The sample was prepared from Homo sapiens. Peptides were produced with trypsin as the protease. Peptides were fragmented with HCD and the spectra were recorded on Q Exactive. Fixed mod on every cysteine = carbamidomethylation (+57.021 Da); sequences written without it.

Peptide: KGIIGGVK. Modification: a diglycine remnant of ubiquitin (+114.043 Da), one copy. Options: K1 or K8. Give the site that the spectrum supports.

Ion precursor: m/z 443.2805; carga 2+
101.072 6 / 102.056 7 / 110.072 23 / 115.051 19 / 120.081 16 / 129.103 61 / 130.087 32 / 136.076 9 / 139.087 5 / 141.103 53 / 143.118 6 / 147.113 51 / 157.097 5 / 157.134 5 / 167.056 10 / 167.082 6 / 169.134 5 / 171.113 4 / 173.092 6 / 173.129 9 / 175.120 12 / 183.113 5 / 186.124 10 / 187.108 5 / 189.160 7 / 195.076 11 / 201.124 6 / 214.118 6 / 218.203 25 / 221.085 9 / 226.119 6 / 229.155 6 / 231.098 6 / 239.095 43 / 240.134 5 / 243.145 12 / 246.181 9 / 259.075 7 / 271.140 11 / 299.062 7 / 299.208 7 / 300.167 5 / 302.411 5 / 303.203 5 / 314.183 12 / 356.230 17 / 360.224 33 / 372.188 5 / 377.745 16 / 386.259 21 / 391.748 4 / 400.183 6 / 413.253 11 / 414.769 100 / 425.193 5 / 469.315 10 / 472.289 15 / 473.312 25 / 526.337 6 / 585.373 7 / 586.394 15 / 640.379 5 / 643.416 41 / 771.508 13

The observation of y1 at 147.113, y5 at 473.312 and y7 at 643.416 is consistent with K1 and inconsistent with K8. Modified at K1: K(+114.04)GIIGGVK.

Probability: 99%
Peak annotations: 147.113 y1, 246.181 y2, 303.203 y3, 360.224 y4, 473.312 y5, 586.394 y6, 643.416 y7, 300.167 b2, 413.253 b3, 526.337 b4, 640.379 b6, 129.103 y1-H2O, 130.087 y1-NH3, 229.155 y2-NH3, 214.118 int(GGV)